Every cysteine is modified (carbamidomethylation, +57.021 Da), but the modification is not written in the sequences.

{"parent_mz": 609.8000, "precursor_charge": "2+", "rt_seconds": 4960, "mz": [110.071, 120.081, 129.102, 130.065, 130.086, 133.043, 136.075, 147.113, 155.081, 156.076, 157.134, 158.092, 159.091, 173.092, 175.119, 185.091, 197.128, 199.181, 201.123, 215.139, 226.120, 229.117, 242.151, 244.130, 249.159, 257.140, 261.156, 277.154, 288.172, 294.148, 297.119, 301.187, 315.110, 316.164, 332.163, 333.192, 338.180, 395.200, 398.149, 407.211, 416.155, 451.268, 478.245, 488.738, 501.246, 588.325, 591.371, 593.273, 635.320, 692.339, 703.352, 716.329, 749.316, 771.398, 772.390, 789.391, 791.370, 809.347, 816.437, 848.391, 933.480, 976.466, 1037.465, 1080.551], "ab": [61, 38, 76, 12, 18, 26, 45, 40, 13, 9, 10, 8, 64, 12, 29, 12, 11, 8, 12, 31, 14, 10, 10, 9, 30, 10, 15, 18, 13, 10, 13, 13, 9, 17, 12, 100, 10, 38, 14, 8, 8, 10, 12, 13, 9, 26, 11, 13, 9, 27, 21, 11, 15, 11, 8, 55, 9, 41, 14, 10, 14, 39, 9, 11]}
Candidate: EICLDHLYR - firm
Mods: only the fixed ones; Calculated monoisotopic mass: 1217.5863 Da; Matched intensity: 25%; Bonds covered: 7 of 8; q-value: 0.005; Protein match: Zinc finger CCCH-type antiviral protein 1 (Zc3hav1, Q3UPF5); Protein positions: 602-610; Precursor neutral mass: 1217.585 Da; Order not shown by the fragments: E1-I2
What each peak is: [(175.119, "y1 +R"), (338.180, "y2 +Y"), (451.268, "y3 +L"), (588.325, "y4 +H"), (703.352, "y5 +D"), (816.437, "y6 +L"), (976.466, "y7 +C"), (488.738, "y7++"), (158.092, "y1-NH3"), (215.139, "a2"), (110.071, "immonium H"), (133.043, "immonium C(cam)"), (136.075, "immonium Y")]

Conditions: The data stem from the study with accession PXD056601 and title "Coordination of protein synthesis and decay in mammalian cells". Species sampled: Mus musculus. Cleaved with trypsin. Mass spectrometer Orbitrap Exploris 480, fragmentation HCD.